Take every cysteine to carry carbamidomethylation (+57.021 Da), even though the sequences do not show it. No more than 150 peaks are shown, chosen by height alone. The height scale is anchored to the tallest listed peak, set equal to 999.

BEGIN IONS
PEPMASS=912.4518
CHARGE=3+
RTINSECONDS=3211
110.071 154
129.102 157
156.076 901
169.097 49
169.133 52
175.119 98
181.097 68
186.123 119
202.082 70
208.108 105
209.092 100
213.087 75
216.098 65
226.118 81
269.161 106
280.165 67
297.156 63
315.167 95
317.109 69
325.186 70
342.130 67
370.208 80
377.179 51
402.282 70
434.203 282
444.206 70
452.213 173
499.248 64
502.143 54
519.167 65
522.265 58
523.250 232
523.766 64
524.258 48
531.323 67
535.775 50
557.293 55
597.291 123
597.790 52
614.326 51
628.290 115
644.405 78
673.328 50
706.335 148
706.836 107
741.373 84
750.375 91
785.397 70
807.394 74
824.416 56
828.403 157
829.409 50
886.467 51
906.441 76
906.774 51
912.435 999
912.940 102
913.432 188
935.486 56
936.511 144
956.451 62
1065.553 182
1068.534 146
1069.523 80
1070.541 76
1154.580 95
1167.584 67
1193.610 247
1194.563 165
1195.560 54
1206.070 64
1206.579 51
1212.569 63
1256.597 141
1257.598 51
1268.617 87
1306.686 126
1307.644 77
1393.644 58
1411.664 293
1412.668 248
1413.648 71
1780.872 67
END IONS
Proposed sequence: QPVSGAVEGKEELPDENKSLEETLH
Match confidence: 0.90
Modified residues: none | Species: Homo sapiens | Precursor neutral mass: 2734.334 Da | Order taken from the database: Q1-P2, S4-L13, P14-E16, N17-K18
Peak labels:
y1 156.08
y2 269.16
y3 370.21
y4 499.25
y5 628.29
y6 741.37
y7 828.40
y9 1070.54
y9 2+ 535.78
y12 1411.66
y12 2+ 706.34
y22 2+ 1206.07
b2 226.12
b3 325.19
y12-H2O 1393.64
b2-H2O 208.11
b2-NH3 209.09
b5-NH3 452.21
b6-H2O 522.27
b6-NH3 523.25
b8-H2O 750.38
b9-H2O 807.39
b10-H2O 935.49
b12-NH3 1194.56
b12-H2O 2+ 597.29
b13-NH3 1307.64
precursor-H2O 3+ 906.44
internal GK 186.12
internal PD 213.09
internal SGA 216.10
internal EGK-H2O 297.16
internal EGK 315.17
internal PDE 342.13
internal EGKE 444.21
H immonium 110.07
b6-NH3 13C 524.26
b12-H2O 2+ 13C 597.79
y12 2+ 13C 706.84
y7 13C 829.41
precursor-H2O 3+ 13C 906.77
b12-NH3 13C 1195.56
y22 2+ 13C 1206.58
y12 13C 1412.67

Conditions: Derived from Homo sapiens. Sample conditions: clinical group: histologically normal; time: adult; material: gallbladder; extract: basic reversed-phase peptide fractionation; method: basic reversed-phase fractionation, LTQ Orbitrap Elite; fraction: 16. Frag. method: HCD.